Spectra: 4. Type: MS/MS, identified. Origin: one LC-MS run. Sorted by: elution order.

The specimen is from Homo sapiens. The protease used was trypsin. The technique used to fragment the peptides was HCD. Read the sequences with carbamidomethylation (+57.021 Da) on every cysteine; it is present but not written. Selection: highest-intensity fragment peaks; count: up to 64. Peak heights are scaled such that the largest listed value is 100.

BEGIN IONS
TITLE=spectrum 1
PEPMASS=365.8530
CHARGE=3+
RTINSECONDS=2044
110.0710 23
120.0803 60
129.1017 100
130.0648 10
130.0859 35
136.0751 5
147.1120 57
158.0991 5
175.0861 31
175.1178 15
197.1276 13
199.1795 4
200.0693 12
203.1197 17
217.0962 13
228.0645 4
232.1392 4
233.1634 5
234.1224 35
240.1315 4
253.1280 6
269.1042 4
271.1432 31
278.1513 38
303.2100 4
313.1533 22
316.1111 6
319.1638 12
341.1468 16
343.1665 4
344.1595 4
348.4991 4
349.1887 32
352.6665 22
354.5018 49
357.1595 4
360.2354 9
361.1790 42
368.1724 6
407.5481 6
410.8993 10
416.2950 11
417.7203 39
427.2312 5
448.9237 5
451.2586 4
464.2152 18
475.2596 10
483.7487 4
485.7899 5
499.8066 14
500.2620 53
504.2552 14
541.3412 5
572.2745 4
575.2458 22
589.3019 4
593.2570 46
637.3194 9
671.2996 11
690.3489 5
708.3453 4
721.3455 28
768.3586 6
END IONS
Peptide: NFLKEDAMK
Confidence: firm
Elemental formula: C48H78N12O15S; Share of listed intensity explained: 52%; Species: Homo sapiens; Observed mass: 1094.537 Da; Order taken from the database: N1-F2
Peak assignments:
147.1120: y1
278.1513: y2
349.1887: y3
464.2152: y4
593.2570: y5
721.3455: y6
361.1790: y6++
417.7203: y7++
129.1017: y1-H2O
130.0859: y1-NH3
575.2458: y5-H2O
352.6665: y6-NH3++
234.1224: a2
316.1111: int EDA
120.0803: Imm-F

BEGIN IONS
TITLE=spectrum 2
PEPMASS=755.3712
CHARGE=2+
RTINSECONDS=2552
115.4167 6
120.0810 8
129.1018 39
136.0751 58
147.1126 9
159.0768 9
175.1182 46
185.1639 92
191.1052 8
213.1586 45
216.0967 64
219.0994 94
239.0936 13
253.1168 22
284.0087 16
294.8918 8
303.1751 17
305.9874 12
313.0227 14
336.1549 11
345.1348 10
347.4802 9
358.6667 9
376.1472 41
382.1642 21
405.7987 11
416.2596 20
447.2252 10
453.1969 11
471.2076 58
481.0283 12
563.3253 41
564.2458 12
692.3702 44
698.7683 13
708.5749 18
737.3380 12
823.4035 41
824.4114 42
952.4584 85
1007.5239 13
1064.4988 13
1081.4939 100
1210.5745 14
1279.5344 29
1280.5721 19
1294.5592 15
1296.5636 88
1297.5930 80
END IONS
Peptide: LVSQEEMEFIQR with an M+1 precursor
Confidence: good
Elemental formula: C65H105N17O22S; Share of listed intensity explained: 49%; Species: Homo sapiens; Observed mass: 1508.728 Da (M+1 peak); Order taken from the database: L1-V2, S3-Q4
Peak assignments:
175.1182: y1
303.1751: y2
416.2596: y3
563.3253: y4
692.3702: y5
823.4035: y6
952.4584: y7
1081.4939: y8
1296.5636: y10
213.1586: b2
185.1639: a2
216.0967: int SQ
120.0810: Imm-F
824.4114: y6 iso1

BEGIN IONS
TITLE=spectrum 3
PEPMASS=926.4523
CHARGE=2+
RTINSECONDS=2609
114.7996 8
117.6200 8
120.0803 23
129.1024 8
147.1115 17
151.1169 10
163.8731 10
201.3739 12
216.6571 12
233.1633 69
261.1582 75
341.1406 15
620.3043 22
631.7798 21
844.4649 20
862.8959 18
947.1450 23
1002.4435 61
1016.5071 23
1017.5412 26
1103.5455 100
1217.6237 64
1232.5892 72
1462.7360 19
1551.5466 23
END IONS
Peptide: LFETQESGDLNEELVK with an M+1 precursor
Confidence: good
Elemental formula: C80H127N19O31; Share of listed intensity explained: 54%; Species: Homo sapiens; Observed mass: 1850.890 Da (M+1 peak); Order taken from the database: L1-F2, E3-Q5, G8-D9, L10-V15
Peak assignments:
147.1115: y1
844.4649: y7
1016.5071: y9
1103.5455: y10
1232.5892: y11
261.1582: b2
129.1024: y1-H2O
233.1633: a2
120.0803: Imm-F

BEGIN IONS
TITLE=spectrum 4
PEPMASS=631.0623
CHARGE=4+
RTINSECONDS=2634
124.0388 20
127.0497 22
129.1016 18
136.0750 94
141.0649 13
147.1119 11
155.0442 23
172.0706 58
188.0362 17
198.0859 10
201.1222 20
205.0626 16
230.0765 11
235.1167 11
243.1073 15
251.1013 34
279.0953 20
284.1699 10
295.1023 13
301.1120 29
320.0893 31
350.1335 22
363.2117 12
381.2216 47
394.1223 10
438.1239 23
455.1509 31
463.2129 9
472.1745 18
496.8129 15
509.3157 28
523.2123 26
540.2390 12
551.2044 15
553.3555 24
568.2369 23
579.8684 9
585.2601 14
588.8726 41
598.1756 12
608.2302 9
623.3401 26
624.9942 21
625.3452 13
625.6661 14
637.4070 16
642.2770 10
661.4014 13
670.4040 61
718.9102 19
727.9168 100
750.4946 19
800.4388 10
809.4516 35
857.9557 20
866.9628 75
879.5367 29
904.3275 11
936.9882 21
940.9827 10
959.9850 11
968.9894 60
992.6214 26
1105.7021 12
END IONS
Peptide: GNANDIGM(ox)DYDYALLELKKPHK
Confidence: firm
Elemental formula: C111H173N29O36S; Share of listed intensity explained: 80%; Species: Homo sapiens; Observed mass: 2520.220 Da; Order taken from the database: G1-N2, N4-D5
Peak assignments:
147.1119: y1
284.1699: y2
381.2216: y3
509.3157: y4
637.4070: y5
750.4946: y6
879.5367: y7
992.6214: y8
496.8129: y8++
1105.7021: y9
553.3555: y9++
588.8726: y10++
670.4040: y11++
727.9168: y12++
809.4516: y13++
866.9628: y14++
968.9894: y16++
172.0706: b2
243.1073: b3
472.1745: b5
585.2601: b6
642.2770: b7
129.1016: y1-H2O
363.2117: y3-H2O
579.8684: y10-H2O++
661.4014: y11-H2O++
718.9102: y12-H2O++
800.4388: y13-H2O++
857.9557: y14-H2O++
936.9882: y16-CH4SO++
959.9850: y16-H2O++
155.0442: b2-NH3
455.1509: b5-NH3
568.2369: b6-NH3
205.0626: int GM(ox)
230.0765: int ND
235.1167: int PH
251.1013: int DY-CO
279.0953: int DY
301.1120: int AND
320.0893: int GM(ox)D
350.1335: int DYA
394.1223: int DYD
463.2129: int DYAL
136.0750: Imm-Y